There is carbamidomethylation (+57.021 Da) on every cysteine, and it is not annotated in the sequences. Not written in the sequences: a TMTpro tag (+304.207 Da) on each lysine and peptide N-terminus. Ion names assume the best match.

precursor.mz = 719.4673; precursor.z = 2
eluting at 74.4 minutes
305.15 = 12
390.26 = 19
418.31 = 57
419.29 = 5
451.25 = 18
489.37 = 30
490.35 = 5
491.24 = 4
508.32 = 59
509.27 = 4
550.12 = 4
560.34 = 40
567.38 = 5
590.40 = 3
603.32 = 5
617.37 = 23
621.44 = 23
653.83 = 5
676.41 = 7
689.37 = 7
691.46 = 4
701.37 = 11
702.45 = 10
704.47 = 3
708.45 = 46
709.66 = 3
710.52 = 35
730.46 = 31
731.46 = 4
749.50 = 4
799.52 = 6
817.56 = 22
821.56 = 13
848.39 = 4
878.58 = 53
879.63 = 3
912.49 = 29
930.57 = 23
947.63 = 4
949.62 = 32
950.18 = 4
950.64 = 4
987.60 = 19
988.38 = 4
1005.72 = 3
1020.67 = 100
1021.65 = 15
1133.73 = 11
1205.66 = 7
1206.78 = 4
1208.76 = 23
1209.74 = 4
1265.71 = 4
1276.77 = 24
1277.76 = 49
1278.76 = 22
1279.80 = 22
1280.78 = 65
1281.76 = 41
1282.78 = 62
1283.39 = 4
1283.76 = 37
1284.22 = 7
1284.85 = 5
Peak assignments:
451.25  y1 +K
508.32  y2 +G
621.44  y3 +L
708.45  y4 +S
821.56  y5 +L
878.58  y6 +G
949.62  y7 +A
1020.67  y8 +A
418.31  b1 +I
489.37  b2 +A
560.34  b3 +A
617.37  b4 +G
730.46  b5 +L
817.56  b6 +S
930.57  b7 +L
987.60  b8 +G
691.46  y4-17
799.52  b6-18
390.26  a1
710.52  p-18^2
419.29  b1 M+1
509.27  y2 M+1
731.46  b5 M+1
879.63  y6 M+1
1021.65  y8 M+1
Top hit: IAAGLSLGK
Probability: 99%
Next best: -
PTMs: only the fixed ones
Chemical formula: C53[13C]14H118N12[15N]4O17
Calculated monoisotopic mass: 1436.9212 Da
Precursor error: -0.8 ppm
Explained intensity: 56%
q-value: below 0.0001
From protein: Uncharacterized protein (KY5_3167c, A0A291Q9M7)
Position in protein: 103-111
Order taken from the database: none

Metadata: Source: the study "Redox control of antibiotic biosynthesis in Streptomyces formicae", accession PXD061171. Species sampled: Streptomyces formicae. Conditions of this sample: material: whole-cell biomass; medium: SFM agar; time: 5 days growth. Digestion was done with trypsin. Spectra were acquired by CID fragmentation; the instrument was Orbitrap Eclipse. Low-resolution MS/MS; allow 0.5 m/z on fragment masses.